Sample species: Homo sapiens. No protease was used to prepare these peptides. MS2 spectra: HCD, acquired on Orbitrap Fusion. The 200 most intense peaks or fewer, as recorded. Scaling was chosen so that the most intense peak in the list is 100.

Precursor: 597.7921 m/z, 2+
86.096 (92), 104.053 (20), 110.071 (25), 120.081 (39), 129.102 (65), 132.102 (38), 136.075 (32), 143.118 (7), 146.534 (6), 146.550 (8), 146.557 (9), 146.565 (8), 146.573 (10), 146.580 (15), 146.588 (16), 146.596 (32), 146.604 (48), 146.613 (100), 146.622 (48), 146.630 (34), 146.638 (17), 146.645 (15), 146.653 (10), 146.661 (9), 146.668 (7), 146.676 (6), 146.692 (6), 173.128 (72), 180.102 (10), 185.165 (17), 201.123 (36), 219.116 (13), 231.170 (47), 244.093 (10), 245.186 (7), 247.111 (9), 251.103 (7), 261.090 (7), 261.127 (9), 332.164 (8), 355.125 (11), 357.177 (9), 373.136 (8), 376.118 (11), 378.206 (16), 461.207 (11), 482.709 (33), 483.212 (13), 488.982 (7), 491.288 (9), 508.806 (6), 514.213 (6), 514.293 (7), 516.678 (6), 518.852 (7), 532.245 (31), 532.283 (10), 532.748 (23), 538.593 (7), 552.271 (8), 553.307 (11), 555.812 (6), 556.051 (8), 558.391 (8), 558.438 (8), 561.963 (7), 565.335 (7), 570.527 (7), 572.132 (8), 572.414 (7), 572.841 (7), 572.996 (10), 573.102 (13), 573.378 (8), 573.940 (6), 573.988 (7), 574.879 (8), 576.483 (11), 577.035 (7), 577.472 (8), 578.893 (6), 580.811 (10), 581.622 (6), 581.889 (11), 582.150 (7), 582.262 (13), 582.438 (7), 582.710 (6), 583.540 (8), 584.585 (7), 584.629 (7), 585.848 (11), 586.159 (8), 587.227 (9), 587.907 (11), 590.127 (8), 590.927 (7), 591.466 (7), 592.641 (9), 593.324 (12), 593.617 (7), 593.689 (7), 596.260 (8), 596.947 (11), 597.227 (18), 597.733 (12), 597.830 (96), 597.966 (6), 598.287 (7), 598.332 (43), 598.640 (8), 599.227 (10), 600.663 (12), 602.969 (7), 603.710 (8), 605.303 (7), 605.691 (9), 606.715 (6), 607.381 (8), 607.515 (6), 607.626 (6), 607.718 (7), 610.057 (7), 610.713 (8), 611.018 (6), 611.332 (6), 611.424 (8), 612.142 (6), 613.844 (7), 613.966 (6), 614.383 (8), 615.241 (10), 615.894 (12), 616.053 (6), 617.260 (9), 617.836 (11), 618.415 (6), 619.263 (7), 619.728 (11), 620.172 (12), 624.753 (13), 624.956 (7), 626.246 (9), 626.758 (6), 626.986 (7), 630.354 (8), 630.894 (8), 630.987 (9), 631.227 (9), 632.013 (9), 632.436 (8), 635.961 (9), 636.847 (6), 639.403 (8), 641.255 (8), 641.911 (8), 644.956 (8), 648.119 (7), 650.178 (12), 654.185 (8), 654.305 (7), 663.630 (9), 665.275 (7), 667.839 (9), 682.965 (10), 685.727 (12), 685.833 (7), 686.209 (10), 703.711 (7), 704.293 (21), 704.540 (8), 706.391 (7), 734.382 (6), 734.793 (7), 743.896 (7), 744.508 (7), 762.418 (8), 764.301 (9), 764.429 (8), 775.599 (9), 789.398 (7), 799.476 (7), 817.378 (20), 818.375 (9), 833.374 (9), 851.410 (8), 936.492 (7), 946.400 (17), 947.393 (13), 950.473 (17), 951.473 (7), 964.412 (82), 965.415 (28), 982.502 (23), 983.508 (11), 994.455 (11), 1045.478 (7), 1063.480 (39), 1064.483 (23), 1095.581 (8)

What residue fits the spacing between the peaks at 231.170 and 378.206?
The step is 147.036; methionine (M) with oxidation has residue mass 147.035 and matches it.

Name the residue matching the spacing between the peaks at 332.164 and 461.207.
The gap is 129.043, which matches glutamate (E), residue mass 129.043.

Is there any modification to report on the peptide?
Yes, the peptide bears oxidation on M8.

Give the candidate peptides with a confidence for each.
* SLMEDQLM(ox)VL (confidence 0.99)

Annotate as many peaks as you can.
86.096	imm L/I
104.053	imm M
132.102	y1
173.128	a2
201.123	b2
231.170	y2
332.164	b3
355.125	internal EDQ-H2O
357.177	internal DQL
373.136	internal EDQ
376.118	internal MED
378.206	y3
461.207	b4
491.288	y4
704.293	b6
734.382	y6
817.378	b7
818.375	b7 M+1
946.400	b8-H2O
964.412	b8
965.415	b8 M+1
994.455	y8
1045.478	b9-H2O
1063.480	b9
1064.483	b9 M+1